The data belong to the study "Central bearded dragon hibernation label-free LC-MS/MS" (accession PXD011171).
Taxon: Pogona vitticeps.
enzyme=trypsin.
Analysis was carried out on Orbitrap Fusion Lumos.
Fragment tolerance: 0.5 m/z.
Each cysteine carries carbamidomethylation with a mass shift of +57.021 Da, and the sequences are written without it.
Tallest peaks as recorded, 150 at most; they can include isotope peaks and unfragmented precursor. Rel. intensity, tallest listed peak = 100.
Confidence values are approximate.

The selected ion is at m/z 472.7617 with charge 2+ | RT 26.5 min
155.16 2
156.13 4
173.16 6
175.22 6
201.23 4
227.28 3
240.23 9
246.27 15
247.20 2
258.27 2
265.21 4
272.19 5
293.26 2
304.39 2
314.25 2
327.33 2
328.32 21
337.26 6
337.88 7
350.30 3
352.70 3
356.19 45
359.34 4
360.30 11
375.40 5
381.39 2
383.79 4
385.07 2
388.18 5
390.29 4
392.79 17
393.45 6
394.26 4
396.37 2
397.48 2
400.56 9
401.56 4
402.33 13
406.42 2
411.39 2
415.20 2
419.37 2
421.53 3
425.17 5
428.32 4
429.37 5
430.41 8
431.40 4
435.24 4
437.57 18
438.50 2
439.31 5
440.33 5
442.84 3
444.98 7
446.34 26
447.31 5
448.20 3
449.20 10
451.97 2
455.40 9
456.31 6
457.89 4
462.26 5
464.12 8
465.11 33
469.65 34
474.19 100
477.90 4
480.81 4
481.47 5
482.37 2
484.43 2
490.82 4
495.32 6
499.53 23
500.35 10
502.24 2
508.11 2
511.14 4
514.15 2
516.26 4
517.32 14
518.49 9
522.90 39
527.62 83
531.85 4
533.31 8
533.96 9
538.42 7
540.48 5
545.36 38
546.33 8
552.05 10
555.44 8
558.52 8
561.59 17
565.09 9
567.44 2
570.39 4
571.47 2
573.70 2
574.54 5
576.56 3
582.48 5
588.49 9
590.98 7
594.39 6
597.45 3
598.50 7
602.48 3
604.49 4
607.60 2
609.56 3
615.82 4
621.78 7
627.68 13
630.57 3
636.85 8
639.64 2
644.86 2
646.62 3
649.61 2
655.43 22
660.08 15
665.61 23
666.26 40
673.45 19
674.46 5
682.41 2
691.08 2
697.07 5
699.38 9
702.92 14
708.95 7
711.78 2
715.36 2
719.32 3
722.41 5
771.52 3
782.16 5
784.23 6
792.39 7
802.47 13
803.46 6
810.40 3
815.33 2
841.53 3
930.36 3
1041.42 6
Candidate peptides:
1) AAEKVAEAR: 99%
Mods: none
Formula: C39H69N13O14
Theoretical neutral mass: 943.5087 Da
Error: +0.2 ppm
Cleavages seen: 8 of 8
Observed mass: 943.509 Da
Order not fixed by the main ion series: none
Peak assignments: 175.22 = y1, 246.27 = y2, 272.19 = b3, 437.57 = y8++, 446.34 = y4, 447.31 = y4 iso1, 464.12 = prec-H2O++, 545.36 = y5, 546.33 = y5 iso1, 570.39 = b6, 655.43 = y6-H2O, 673.45 = y6, 674.46 = y6 iso1, 682.41 = b7-NH3, 699.38 = b7, 802.47 = y7, 803.46 = y7 iso1